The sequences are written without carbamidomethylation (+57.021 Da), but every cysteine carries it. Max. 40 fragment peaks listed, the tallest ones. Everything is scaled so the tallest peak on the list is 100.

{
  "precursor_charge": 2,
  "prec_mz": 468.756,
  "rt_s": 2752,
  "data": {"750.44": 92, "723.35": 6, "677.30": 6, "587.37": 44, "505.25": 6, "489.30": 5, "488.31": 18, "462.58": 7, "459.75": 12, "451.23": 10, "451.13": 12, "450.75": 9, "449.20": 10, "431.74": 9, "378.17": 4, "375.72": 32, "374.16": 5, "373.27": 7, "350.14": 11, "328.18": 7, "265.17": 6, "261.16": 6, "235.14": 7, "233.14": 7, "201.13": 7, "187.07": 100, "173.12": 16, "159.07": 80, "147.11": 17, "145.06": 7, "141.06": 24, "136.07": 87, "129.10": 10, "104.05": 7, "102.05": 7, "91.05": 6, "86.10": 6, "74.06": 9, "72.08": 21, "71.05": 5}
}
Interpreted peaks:
| m/z | ion |
|---|---|
| 147.11 | y1 +K |
| 488.31 | y4 +DLI |
| 587.37 | y5 +V |
| 750.44 | y6 +Y |
| 375.72 | y6²⁺ |
| 187.07 | b2 +GE |
| 350.14 | b3 +Y |
| 449.20 | b4 +V |
| 677.30 | b6 +DL |
| 159.07 | a2 |
| 459.75 | precursor-H2O²⁺ |
| 378.17 | int(YVD) |
| 72.08 | immonium V |
| 86.10 | immonium L/I |
| 102.05 | immonium E |
| 136.07 | immonium Y |
Proposed sequence: GEYVDLIK, 95%
Theoretical neutral mass: 935.4964 Da
Intensity explained: 73%
Backbone bonds with an ion: 5 of 7
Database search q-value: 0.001
Source protein: Chaperonin CPN60-2 (L484_015157, W9SB24)
Protein positions: 515-522

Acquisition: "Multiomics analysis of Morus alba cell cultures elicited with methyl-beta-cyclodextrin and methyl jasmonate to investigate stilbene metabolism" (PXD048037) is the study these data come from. The sample derives from Morus alba. The sample: material: suspension culture cells; extract: total protein, phenol extraction, tryptic digest. Proteins were proteolysed with trypsin. Mass spectrometer: 6550 iFunnel Q-TOF LC/MS. Fragmentation method: CID.